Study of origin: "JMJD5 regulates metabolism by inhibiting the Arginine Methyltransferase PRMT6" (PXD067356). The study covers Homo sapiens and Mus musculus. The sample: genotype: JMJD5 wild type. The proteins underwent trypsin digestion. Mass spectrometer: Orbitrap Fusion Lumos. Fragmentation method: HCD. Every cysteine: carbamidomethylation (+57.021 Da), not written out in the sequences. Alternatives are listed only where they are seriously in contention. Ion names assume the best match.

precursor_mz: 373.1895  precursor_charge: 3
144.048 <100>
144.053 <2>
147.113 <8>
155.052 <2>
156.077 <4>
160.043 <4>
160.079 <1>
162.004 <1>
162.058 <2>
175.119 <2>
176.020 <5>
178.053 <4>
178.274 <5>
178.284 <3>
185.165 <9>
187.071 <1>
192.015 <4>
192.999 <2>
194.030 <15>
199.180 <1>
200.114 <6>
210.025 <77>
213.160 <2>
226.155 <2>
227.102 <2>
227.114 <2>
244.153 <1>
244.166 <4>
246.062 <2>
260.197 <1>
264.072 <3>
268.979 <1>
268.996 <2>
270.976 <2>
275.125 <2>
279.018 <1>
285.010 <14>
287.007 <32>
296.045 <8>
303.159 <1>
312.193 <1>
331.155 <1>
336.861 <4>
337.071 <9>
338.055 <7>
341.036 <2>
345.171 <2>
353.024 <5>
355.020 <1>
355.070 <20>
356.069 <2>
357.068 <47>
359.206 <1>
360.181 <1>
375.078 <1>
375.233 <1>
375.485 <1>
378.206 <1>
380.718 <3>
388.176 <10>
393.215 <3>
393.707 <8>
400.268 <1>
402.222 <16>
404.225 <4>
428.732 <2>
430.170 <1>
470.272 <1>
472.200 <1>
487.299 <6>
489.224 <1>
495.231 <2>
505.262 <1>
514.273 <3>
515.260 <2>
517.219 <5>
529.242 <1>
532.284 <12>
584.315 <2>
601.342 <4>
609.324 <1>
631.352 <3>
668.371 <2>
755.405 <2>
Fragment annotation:
ion	m/z
b3	388.18
y1	147.11
y4	487.30
b1	200.11
b4	517.22
y2	244.17
y5	601.34
y5-NH3	584.32
y2-H2O	226.16
a4	489.22
y4 2+	244.15
y3	400.27
a3	360.18
a2	303.16
y4-NH3	470.27
b2	331.16
Best match: (carb)-RMGENSRPK
Estimated probability: 30%